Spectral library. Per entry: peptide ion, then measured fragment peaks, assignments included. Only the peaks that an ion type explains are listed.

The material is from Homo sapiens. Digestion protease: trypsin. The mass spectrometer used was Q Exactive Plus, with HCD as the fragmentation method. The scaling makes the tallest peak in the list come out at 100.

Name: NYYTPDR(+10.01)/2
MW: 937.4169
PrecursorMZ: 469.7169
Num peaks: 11
136.08 100 imm. Y
185.13 43 y1
237.12 23 int YT-CO
250.12 96 a2
265.12 7 int YT
278.11 12 b2
397.21 44 y3
441.18 8 b3
498.26 52 y4
643.31 13 y5-H2O
661.32 92 y5
Assignment confidence: 95%